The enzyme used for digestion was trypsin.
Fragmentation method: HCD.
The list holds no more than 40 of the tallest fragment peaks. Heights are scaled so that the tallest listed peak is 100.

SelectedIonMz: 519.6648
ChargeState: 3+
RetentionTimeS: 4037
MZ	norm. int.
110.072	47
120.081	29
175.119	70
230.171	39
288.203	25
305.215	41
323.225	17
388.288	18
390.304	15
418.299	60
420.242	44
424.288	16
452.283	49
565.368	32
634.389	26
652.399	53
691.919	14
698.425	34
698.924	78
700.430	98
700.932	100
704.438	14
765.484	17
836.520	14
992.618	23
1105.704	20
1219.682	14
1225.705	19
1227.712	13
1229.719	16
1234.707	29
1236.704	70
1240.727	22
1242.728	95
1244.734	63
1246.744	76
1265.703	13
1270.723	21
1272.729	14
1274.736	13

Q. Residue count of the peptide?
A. Peptide length = 8 residues.

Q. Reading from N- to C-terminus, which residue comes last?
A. Arginine, written R.

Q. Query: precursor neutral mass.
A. With 1.00728 as the proton mass, (m/z − 1.00728) × 3 = 1555.973 Da.

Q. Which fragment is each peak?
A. 175.12 (y1); 992.62 (y6); 1105.70 (y7); 452.28 (b1); 565.37 (b2); 652.40 (b3); 765.48 (b4); 836.52 (b5); 704.44 (y3-17); 634.39 (b3-18); 424.29 (a1); 120.08 (imm. F); 305.22 (intact tag)

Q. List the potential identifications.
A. (+304.21)-FLSLANK(+304.21)R
Confidence in the match: 99%

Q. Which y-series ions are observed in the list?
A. y1, y6 and y7.